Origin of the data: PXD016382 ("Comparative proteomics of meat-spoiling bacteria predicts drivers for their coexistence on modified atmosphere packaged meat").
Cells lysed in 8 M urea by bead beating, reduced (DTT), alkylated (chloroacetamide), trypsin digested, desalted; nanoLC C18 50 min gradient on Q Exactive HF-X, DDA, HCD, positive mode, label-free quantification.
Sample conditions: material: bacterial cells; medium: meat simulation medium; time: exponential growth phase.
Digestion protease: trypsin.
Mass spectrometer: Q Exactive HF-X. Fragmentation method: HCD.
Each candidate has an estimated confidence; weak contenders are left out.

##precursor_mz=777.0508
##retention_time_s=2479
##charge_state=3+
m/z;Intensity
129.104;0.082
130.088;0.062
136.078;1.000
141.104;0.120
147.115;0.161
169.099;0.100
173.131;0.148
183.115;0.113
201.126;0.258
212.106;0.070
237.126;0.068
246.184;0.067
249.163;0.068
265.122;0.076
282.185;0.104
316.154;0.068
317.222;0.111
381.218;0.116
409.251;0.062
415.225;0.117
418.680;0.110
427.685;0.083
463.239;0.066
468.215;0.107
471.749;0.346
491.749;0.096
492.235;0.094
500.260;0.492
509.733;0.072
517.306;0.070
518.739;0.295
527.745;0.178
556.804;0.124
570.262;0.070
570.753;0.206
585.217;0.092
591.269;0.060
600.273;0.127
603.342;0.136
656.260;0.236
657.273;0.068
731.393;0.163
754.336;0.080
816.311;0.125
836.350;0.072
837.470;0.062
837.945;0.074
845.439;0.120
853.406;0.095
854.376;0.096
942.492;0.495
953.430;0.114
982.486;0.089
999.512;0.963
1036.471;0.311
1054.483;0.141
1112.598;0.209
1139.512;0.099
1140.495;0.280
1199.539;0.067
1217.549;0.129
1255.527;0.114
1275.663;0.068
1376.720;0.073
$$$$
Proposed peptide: APEDDQPTVTYIGPNGAGHYVK
Confidence: high, 98%
Molecular formula: C103H153N27O35
Calculated monoisotopic mass: 2328.1022 Da
Mass error: +12.2 ppm
Matched intensity: 67%
Cleavages seen: 12 of 21
Precursor neutral mass: 2328.131 Da
Order not shown by the fragments: A1-P2, E3-Q6, P7-V9, G16-H19
Interpreted peaks: 129.104 (y1-H2O+); 130.088 (y1-NH3+); 136.078 (imm. Y); 141.104 (a2+); 147.115 (y1+); 169.099 (b2+); 173.131 (internal TV-CO); 183.115 (internal TV-H2O); 201.126 (internal TV); 212.106 (internal PN); 237.126 (internal TY-CO); 246.184 (y2+); 265.122 (internal TY); 409.251 (y3+); 463.239 (y9-NH3++); 471.749 (y9++); 491.749 (y10-NH3++); 500.260 (y10++); 556.804 (y11++); 656.260 (b6+); 731.393 (y7+); 836.350 (b8-H2O+); 845.439 (y8+); 942.492 (y9+); 953.430 (b9+); 982.486 (y10-NH3+); 999.512 (y10+); 1036.471 (b10-H2O+); 1054.483 (b10+); 1112.598 (y11+); 1199.539 (b11-H2O+); 1217.549 (b11+); 1275.663 (y12+); 1376.720 (y13+)